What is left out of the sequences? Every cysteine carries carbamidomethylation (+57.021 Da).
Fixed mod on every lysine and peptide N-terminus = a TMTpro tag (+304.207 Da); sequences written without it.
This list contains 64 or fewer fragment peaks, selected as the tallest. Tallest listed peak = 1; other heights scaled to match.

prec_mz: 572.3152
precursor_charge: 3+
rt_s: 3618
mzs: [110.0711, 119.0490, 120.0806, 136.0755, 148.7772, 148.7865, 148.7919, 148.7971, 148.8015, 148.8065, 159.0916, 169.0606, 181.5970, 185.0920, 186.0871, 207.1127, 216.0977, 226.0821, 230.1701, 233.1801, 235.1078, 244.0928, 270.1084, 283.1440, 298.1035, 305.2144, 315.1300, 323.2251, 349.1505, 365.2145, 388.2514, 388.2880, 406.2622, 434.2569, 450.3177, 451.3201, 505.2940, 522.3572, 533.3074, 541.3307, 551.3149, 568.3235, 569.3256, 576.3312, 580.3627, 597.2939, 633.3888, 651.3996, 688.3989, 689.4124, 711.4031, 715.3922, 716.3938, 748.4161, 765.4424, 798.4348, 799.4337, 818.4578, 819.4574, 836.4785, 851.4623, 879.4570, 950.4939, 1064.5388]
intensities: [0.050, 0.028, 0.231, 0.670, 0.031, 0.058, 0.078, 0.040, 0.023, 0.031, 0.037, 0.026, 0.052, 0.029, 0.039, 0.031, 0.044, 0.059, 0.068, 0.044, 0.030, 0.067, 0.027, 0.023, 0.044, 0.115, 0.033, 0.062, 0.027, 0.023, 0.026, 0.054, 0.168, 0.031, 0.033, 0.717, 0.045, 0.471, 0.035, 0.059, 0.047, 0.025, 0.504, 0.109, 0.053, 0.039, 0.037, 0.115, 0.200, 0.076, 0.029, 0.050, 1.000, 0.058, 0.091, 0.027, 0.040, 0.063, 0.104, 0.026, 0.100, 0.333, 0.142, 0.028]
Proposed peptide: TYFYANEAK
How sure: 0.99
Also possible: none
Modifications: only the fixed ones | Molecular formula: C68[13C]14H121N13[15N]4O22 | Error: +0.8 ppm | Intensity explained: 80% | Cleavages seen: 8 of 8 | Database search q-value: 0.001 | From protein: Proline dehydrogenase 1, mitochondrial (Prodh, Q9WU79)
Interpreted peaks: 451.3201 is y1, 522.3572 is y2, 651.3996 is y3, 765.4424 is y4, 836.4785 is y5, 406.2622 is b1, 569.3256 is b2, 716.3938 is b3, 879.4570 is b4, 950.4939 is b5, 1064.5388 is b6, 633.3888 is y3-H2O, 748.4161 is y4-NH3, 819.4574 is y5-NH3, 551.3149 is b2-H2O, 541.3307 is a2, 688.3989 is a3, 851.4623 is a4, 186.0871 is internal AN, 207.1127 is internal YA-CO, 216.0977 is internal NE-CO, 226.0821 is internal NE-H2O, 235.1078 is internal YA, 244.0928 is internal NE, 315.1300 is internal ANE, 349.1505 is internal YAN, 120.0806 is imm. F, 136.0755 is imm. Y, 305.2144 is whole tag, 689.4124 is a3 iso1

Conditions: The sample was obtained from Mus musculus. Conditions of this sample: material: liver; mixed channels: liver from 8 mouse strains (129S1/SvImJ, A/J, C57BL/6J, CAST/EiJ, NOD/ShiLtJ, NZO/HlLtJ, PWK/PhJ, WSB/EiJ). Enzyme used for proteolysis: trypsin. The fragmentation method was HCD, and the measurements were made on Orbitrap Eclipse.